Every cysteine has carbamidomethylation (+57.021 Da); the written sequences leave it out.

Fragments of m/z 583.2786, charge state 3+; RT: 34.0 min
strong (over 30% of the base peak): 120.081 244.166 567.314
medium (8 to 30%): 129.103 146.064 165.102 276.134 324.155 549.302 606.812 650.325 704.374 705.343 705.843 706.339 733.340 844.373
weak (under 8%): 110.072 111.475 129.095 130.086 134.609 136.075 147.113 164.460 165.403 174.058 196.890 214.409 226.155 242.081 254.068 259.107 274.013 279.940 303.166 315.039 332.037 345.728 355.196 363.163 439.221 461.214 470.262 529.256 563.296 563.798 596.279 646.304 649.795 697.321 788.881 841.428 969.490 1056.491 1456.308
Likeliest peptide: [+42.0106]-MFQSSGVQHHPPEPK
Match confidence: confident, 99%
PTMs: acetylation on the N-terminus
Molecular formula: C77H114N22O23S
Calculated monoisotopic mass: 1746.8148 Da
Error: -0.5 ppm
Protein: StAR-related lipid transfer protein 7, mitochondrial (STARD7, Q9NQZ5)
Location: 111-125
Protein's organism: Homo sapiens
Neutral mass: 1746.814 Da
Identified fragments:
110.072  imm H
120.081  imm F
129.103  y1-H2O
130.086  y1-NH3
146.064  a1
147.113  y1
174.058  b1
226.155  y2-H2O
244.166  y2
276.134  internal FQ
324.155  internal PPE
355.196  y3-H2O
363.163  internal FQS
461.214  internal HPPE
470.262  y4
549.302  y5-H2O
563.296  y10++
563.798  y10++ iso1
567.314  y5
606.812  y11++
650.325  y12++
704.374  y6
705.343  y13-H2O++
705.843  y13-NH3++
706.339  y13-NH3++ iso1
841.428  y7
969.490  y8

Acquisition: The analysed material came from Homo sapiens. Fragmentation method: HCD.